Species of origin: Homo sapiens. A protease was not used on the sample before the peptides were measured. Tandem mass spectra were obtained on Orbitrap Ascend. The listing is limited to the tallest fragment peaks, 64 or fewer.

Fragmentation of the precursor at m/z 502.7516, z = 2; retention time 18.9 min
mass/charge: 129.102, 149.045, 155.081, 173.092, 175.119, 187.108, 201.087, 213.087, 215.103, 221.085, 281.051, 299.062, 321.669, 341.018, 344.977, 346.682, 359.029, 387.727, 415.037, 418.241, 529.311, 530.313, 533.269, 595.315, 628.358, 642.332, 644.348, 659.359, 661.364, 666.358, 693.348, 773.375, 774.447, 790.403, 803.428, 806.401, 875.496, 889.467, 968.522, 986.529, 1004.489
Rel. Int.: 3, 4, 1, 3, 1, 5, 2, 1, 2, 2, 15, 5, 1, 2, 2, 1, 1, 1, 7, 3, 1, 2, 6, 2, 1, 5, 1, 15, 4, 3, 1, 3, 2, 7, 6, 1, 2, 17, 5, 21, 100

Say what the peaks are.
175.12 (y1), 187.11 (a2), 215.10 (b2), 321.67 (y6-NH3²⁺), 642.33 (y6-NH3), 659.36 (y6), 773.38 (y7-NH3), 790.40 (y7), 889.47 (y8), 1004.49 (precursor)

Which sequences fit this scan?
#1 DVMPSGRSR (0.99)

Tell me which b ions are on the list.
b2.

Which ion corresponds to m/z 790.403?
The ion y7 gives the peak at m/z 790.403; it corresponds to the last 7 residues (MPSGRSR), charge 1+.

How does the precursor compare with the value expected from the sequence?
Taking 502.7507 as the calculated m/z, the error equals +1.7 ppm.

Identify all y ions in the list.
y1, y6, y7 and y8.